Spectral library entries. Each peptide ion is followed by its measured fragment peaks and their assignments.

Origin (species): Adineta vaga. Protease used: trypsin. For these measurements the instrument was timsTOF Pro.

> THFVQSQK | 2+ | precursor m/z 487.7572
209.100 <6> | 239.115 <24> b2 | 258.145 <19> y2-NH3 | 258.157 <6> | 276.156 <12>
279.098 <5> | 285.133 <5> int(HF) | 315.162 <4> | 323.147 <21> | 345.175 <5> y3-NH3
351.172 <4> | 361.218 <6> | 362.203 <14> y3 | 366.190 <5> | 386.181 <31> b3
391.185 <11> | 408.142 <5> | 422.218 <16> | 462.240 <4> | 472.255 <5> y4-H2O
473.236 <15> y4-NH3 | 479.253 <9> | 485.251 <18> b4 | 490.264 <21> y4 | 502.262 <5>
512.262 <6> int(HFVQ) | 535.235 <5> | 540.263 <5> | 554.248 <33> | 572.304 <6> y5-NH3
581.285 <5> | 582.272 <7> | 589.330 <36> y5 | 590.286 <5> | 595.300 <6> b5-H2O
605.292 <7> | 613.307 <14> b5 | 622.255 <5> | 629.267 <25> | 630.291 <5>
640.239 <6> | 653.318 <21> | 663.307 <7> | 665.268 <6> | 668.350 <9>
682.330 <17> b6-H2O | 683.276 <9> | 699.345 <10> | 700.306 <18> | 715.318 <6>
718.376 <15> | 733.346 <8> | 736.398 <100> y6 | 750.328 <11> | 767.357 <53>
767.417 <15> | 838.454 <25> | 855.440 <6> y7-H2O | 872.384 <10> | 873.456 <31> y7
904.420 <17> | 957.506 <18> | 974.507 <39> p | 975.450 <9>
Reliability: 99%

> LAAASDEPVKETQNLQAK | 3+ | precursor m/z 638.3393
256.165 <3> b3 | 328.198 <3> y3-H2O | 345.138 <4> int(AASD) | 346.210 <4> y3 | 474.184 <4>
530.297 <4> y9++ | 573.337 <6> y5 | 586.365 <3> | 599.275 <3> | 619.307 <3>
628.819 <4> | 652.307 <14> | 670.309 <3> | 687.375 <9> | 701.392 <6> y6
716.399 <6> | 717.360 <3> | 776.454 <3> | 788.389 <4> | 794.408 <19>
802.397 <5> | 802.443 <11> y7 | 817.451 <5> | 820.911 <4> y15-NH3++ | 842.440 <3>
849.407 <3> | 856.932 <3> | 903.418 <4> | 903.445 <16> | 907.453 <3>
910.498 <4> | 914.461 <6> y8-NH3 | 927.447 <3> | 931.483 <12> y8 | 935.442 <7>
946.499 <6> | 1014.459 <3> | 1031.462 <8> | 1049.487 <3> | 1050.515 <6>
1059.585 <9> y9 | 1104.561 <3> | 1140.559 <4> | 1239.639 <3> | 1255.703 <34> y11
1259.581 <3> | 1274.680 <16> | 1366.734 <12> y12-H2O | 1383.680 <3> | 1384.744 <11> y12
1499.668 <4> | 1499.772 <12> y13 | 1511.730 <3> | 1568.795 <5> y14-H2O | 1586.804 <35> y14
1657.842 <37> y15 | 1710.864 <11> y16-H2O | 1728.881 <100> y16 | 1781.911 <7> y17-H2O | 1799.915 <64> y17
1809.894 <4> | 3419.703 <5> | 3989.681 <3> | 5000.000 <5>
Reliability: 99%

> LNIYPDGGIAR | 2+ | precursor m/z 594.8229
228.135 <5> b2 | 249.157 <1> | 249.164 <1> | 296.199 <3> | 327.131 <2> int(PDGG)
341.219 <8> b3 | 373.190 <1> | 373.885 <1> | 412.214 <1> | 416.258 <1> y4
459.262 <4> | 473.284 <12> y5 | 475.305 <2> | 476.289 <2> a4 | 484.758 <1>
501.314 <1> | 504.280 <1> b4 | 541.624 <1> | 572.354 <2> | 581.257 <1>
585.804 <1> | 588.293 <4> | 588.310 <5> y6 | 597.842 <1> | 625.319 <2>
631.322 <2> | 645.837 <1> | 668.340 <3> y7-NH3 | 685.361 <3> | 685.364 <100> y7
699.412 <1> | 707.321 <1> | 714.356 <1> | 729.371 <2> | 830.404 <2> b8
835.457 <1> | 848.424 <5> | 848.428 <34> y8 | 858.403 <1> | 870.455 <2>
878.431 <2> | 906.419 <1> | 914.473 <1> | 961.514 <13> y9 | 1076.544 <1>
1087.561 <2> | 1188.643 <3> p | 1188.714 <4> | 1189.527 <2> | 1191.589 <2>
1201.605 <2> | 1663.817 <1> | 1778.872 <3> | 4158.009 <2> | 4165.835 <2>
Reliability: 99%

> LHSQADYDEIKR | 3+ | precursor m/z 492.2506
217.074 <6> | 234.125 <9> | 251.150 <18> b2 | 264.168 <6> y4-H2O++ | 268.104 <9>
303.212 <28> y2 | 326.658 <6> b6++ | 330.691 <7> y5++ | 337.117 <7> | 353.156 <7> int(HSQ)
367.685 <7> | 389.705 <9> | 394.601 <7> | 412.219 <10> y6++ | 412.725 <11> y6++ iso1
414.666 <8> | 416.266 <5> | 416.298 <44> y3 | 419.729 <6> | 429.533 <7>
454.557 <20> | 466.238 <8> b4 | 477.906 <7> | 481.246 <5> | 521.214 <16> b9-H2O++
527.329 <30> y4-H2O | 537.282 <15> b5 | 539.221 <21> | 541.292 <8> | 545.344 <79> y4
546.278 <7> | 561.280 <8> | 599.789 <7> | 603.389 <16> | 616.825 <9>
629.266 <11> | 634.297 <14> b6-H2O | 636.281 <10> | 638.342 <6> | 643.346 <9> y5-NH3
652.305 <55> b6 | 660.371 <100> y5 | 664.330 <6> | 672.285 <7> | 672.315 <8> y11-H2O++
672.333 <8> | 674.391 <7> | 674.806 <6> | 676.352 <6> | 683.812 <11>
745.680 <8> | 770.371 <9> | 817.309 <12> | 818.322 <12> | 823.429 <55> y6
878.400 <11> | 930.394 <9> b8 | 938.463 <40> y7 | 1009.493 <57> y8 | 1014.449 <14>
1224.573 <14> y10 | 1267.556 <32> | 1360.661 <11> | 2921.403 <9>
Reliability: 99%

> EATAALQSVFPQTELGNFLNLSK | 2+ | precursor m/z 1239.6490
234.143 <2> y2 | 284.103 <1> | 302.145 <1> | 355.163 <5> b4-H2O | 385.154 <1>
416.225 <1> | 426.199 <5> b5-H2O | 444.211 <9> b5 | 461.273 <2> y4 | 539.279 <3> b6-H2O
541.260 <2> | 557.298 <8> b6 | 572.231 <1> | 573.281 <2> | 574.323 <4>
574.355 <5> y5 | 646.352 <1> | 649.336 <2> | 667.337 <6> b7-H2O | 669.320 <2>
669.391 <1> | 684.840 <2> | 685.355 <13> b7 | 685.371 <1> | 721.429 <5> y6
725.383 <2> | 726.386 <2> | 736.368 <1> | 736.387 <1> | 744.396 <2>
753.367 <2> | 754.386 <3> b8-H2O | 756.377 <2> | 760.375 <2> | 772.384 <7> b8
835.423 <5> | 835.462 <1> y7 | 836.443 <2> | 836.466 <2> | 853.440 <18> b9-H2O
871.451 <13> b9 | 875.472 <2> y8-NH3 | 890.468 <2> | 892.490 <7> y8 | 905.446 <1>
1000.506 <13> b10-H2O | 1005.568 <3> y9 | 1018.520 <25> b10 | 1114.563 <1> | 1130.610 <1> y21-H2O++
1134.627 <1> y10 | 1140.118 <3> | 1232.581 <1> | 1235.686 <2> y11 | 1241.696 <1>
1460.774 <13> y13 | 1607.847 <3> y14 | 1921.989 <4> y17 | 2460.264 <25> | 2478.085 <5>
2478.283 <100> p | 4332.161 <2> | 4956.012 <2> | 5000.000 <7>
Reliability: 99%